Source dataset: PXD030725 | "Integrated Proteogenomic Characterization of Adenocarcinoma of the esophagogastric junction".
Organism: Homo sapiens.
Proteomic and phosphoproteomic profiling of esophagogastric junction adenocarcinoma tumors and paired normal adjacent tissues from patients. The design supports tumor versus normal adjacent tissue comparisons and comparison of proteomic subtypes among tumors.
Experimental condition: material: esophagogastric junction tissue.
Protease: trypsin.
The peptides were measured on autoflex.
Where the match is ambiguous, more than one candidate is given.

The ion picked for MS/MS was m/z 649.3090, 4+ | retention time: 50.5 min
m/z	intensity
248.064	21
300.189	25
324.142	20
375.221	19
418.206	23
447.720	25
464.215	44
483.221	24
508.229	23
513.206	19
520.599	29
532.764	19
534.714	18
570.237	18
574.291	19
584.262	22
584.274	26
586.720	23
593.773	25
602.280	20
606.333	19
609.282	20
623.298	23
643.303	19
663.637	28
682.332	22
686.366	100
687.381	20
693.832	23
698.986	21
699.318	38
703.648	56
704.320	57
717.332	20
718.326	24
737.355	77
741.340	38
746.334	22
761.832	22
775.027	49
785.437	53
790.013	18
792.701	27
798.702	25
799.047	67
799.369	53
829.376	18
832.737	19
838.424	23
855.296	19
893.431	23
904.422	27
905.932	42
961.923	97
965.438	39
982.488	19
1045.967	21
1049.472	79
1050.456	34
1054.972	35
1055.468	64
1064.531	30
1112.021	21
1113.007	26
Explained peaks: 464.215 = y4, 829.376 = y7, 1049.472 = y9, 593.773 = y10++, 584.274 = y15+++, 904.422 = y16++, 961.923 = y17++, 1054.972 = y18++, 703.648 = y18+++, 741.340 = y19+++, 775.027 = y20+++, 798.702 = y21+++, 682.332 = y6-H2O, 1045.967 = y18-H2O++, 1055.468 = y18++ isotope
Putative IDs: {"TVATLWDGHAAVWHGYEVHGMEK": 0.99}
PTMs: none
Elemental formula: C118H168N32O33S
Precursor mass error: -4.0 ppm
Cleavages seen: 11 of 22
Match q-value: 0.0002
Protein: DGAT1/2-independent enzyme synthesizing storage lipids (TMEM68, Q96MH6)
Taxon: Homo sapiens
Measured neutral mass: 2593.207 Da
Order taken from the database: T1-V2, H9-W13, G15-Y16, E17-H19, G20-K23